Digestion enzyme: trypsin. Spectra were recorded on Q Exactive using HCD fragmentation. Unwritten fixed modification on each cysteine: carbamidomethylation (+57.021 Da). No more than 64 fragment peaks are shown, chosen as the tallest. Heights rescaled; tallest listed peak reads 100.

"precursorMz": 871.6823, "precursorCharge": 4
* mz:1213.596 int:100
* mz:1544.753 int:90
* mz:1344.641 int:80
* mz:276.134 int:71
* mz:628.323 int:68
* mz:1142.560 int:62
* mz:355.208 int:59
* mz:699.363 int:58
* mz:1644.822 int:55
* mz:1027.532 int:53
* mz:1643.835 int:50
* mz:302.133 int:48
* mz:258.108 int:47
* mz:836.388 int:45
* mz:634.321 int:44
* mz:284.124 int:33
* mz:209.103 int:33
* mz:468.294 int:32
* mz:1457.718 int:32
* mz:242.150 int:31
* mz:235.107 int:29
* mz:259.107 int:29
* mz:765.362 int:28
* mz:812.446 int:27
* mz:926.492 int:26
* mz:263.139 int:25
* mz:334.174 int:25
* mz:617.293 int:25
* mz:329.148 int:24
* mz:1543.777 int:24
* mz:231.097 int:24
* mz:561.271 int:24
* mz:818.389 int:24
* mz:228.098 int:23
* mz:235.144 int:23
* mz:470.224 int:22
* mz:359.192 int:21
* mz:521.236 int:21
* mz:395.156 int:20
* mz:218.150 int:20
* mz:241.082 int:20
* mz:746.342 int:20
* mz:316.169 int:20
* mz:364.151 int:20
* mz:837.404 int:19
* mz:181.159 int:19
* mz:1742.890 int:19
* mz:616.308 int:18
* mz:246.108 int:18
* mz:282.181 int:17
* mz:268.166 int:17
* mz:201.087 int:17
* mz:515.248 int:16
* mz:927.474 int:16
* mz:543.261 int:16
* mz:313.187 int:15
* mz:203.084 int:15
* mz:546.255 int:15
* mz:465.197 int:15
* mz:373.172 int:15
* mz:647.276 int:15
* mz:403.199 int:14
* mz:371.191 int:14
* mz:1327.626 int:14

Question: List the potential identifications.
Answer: FQSSAIMAIQEATEAYVVSLMADTNLACIHAK (very strong, 99%)

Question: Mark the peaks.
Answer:
EA internal 201.09
MA internal 203.08
HA internal 209.10
y2 218.15
SSA-H2O internal 228.10
TE internal 231.10
AY internal 235.11
YV-CO internal 235.14
IQ internal 242.15
SSA internal 246.11
QE internal 258.11
b2-NH3 259.11
YV internal 263.14
b2 276.13
EAT-H2O internal 284.12
EAT internal 302.13
AIQ internal 313.19
AIM internal 316.17
QEA internal 329.15
AYV internal 334.17
y3 355.21
SSAI internal 359.19
EAY internal 364.15
IQE internal 371.19
ATEA internal 373.17
SAIM internal 403.20
TEAY internal 465.20
y4 468.29
b5 521.24
b6-H2O 616.31
b6-NH3 617.29
y5 628.32
b6 634.32
y6 699.36
b7 765.36
y7 812.45
b8-H2O 818.39
b8 836.39
y8 926.49
y9 1027.53
y10 1142.56
y11 1213.60
y12-NH3 1327.63
y12 1344.64
y13 1457.72
y14 1544.75
y15 1643.84
y16 1742.89

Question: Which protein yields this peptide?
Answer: Histone H3 (LMXM_16_0570, E9AQL5), residues 79 to 110; the same sequence is also encoded elsewhere (other genes: 1).

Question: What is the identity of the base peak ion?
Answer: At m/z 1213.596: y11, corresponding to the last 11 residues (ADTNLACIHAK), charge 1+.

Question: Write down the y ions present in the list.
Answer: y2, y3, y4, y5, y6, y7, y8, y9, y10, y11, y12, y13, y14, y15 and y16.

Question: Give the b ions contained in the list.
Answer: b2, b5, b6, b7 and b8.